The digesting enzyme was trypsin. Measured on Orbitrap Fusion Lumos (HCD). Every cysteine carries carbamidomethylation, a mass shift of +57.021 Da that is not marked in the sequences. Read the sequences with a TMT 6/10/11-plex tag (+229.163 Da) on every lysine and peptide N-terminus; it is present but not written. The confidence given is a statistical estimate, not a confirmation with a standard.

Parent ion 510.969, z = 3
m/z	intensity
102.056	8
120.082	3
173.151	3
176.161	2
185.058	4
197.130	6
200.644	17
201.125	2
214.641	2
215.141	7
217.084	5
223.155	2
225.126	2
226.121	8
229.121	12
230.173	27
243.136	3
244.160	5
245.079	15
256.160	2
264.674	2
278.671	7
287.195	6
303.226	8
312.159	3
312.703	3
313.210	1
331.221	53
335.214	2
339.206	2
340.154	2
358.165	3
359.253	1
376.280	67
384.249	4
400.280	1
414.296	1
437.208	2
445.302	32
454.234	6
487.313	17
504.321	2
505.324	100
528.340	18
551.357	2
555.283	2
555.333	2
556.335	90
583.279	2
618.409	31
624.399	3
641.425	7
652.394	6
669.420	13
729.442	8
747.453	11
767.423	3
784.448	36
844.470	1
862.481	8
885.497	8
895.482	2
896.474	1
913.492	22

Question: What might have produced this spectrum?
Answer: TPQLDELEK - 99%

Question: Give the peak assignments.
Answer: 505.324 y2; 556.335 b3; 376.280 y1; 331.221 b1; 784.448 b5; 618.409 y3; 230.173 tag ion; 913.492 b6; 528.340 a3; 487.313 y2-H2O; 245.079 int. DE; 669.420 b4; 229.121 int. LD; 747.453 y4; 303.226 a1; 862.481 y5; 226.121 int. PQ; 885.497 a6; 102.056 imm. E; 729.442 y4-H2O; 641.425 a4; 215.141 int. EL-CO; 652.394 b4-NH3; 454.234 int. PQLD; 217.084 int. DE-CO; 244.160 y2-H2O^2; 358.165 int. LDE; 243.136 int. EL; 767.423 b5-NH3; 201.125 int. LD-CO; 340.154 int. LDE-H2O; 339.206 int. PQL; 583.279 int. PQLDE; 225.126 int. EL-H2O; 895.482 b6-H2O; 896.474 b6-NH3; 844.470 y5-H2O; 400.280 a2; 359.253 y1-NH3

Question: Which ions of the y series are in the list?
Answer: y1, y2, y3, y4 and y5.